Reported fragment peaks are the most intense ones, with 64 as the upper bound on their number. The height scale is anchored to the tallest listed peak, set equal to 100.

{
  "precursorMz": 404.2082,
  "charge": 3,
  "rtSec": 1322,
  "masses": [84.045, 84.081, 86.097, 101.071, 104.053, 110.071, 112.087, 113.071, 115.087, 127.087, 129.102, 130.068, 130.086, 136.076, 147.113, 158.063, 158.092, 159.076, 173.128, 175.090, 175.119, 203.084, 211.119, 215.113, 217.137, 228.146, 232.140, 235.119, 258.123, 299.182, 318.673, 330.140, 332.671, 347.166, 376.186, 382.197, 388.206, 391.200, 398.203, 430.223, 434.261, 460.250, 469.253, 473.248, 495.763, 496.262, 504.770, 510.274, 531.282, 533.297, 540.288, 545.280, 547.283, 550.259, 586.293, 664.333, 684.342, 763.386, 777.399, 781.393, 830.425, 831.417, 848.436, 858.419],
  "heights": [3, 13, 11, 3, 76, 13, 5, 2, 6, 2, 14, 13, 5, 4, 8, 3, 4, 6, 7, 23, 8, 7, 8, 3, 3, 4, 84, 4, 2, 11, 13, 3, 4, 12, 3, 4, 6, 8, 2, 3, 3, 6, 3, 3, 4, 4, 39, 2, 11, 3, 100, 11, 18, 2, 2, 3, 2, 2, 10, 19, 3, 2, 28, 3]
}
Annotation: y1 at 175.12; y2 at 232.14; y3 at 347.17; y4 at 460.25; y5 at 547.28; y6 at 684.34; y7 at 781.39; y7^2+ at 391.20; y8^2+ at 469.25; y9^2+ at 504.77; y10^2+ at 540.29; b2 at 203.08; b4 at 430.22; b6 at 664.33; b6^2+ at 332.67; b7^2+ at 376.19; y1-NH3 at 158.09; y2-NH3 at 215.11; y3-NH3 at 330.14; y7-H2O at 763.39; y7-H2O^2+ at 382.20; y9-H2O^2+ at 495.76; y10-H2O^2+ at 531.28; a2 at 175.09; parent-H2O^3+ at 398.20; internal AR at 228.15; internal PH at 235.12; internal AAR at 299.18; internal PHSID at 550.26; immonium L/I at 86.10; immonium M at 104.05; immonium H at 110.07; immonium R-NH3 at 112.09; y9-H2O^2+ 13C at 496.26
Peptide candidates:
1. MAARPHSIDGR: firm
PTMs: none; Chemical formula: C49H83N19O15S; Calculated monoisotopic mass: 1209.6037 Da; Precursor error: -0.7 ppm; Share of listed intensity explained: 73%; Cleavages seen: 10 of 10; Protein match: Heterogeneous nuclear ribonucleoproteins A2/B1 (HNRNPA2B1, P22626); Residues: 79-89; Precursor neutral mass: 1209.603 Da; Peptide ends: one end was not made by the enzyme; Order not shown by the fragments: none

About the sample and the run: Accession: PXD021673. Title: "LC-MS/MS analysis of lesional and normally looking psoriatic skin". Biological source: Homo sapiens. Label-free proteomics of skin biopsies comparing lesional and normally looking (uninvolved) skin of plaque psoriasis patients with skin of healthy volunteers. Each patient gave a paired lesional and uninvolved biopsy; volunteers gave one biopsy each (5 per group). Differentially expressed proteins were examined for metabolic changes and estrogen-responsive proteins. Recorded for this sample: material: healthy skin; clinical group: healthy volunteer. Proteins were cut into peptides with trypsin. Fragment spectra were generated by HCD and measured on Q Exactive.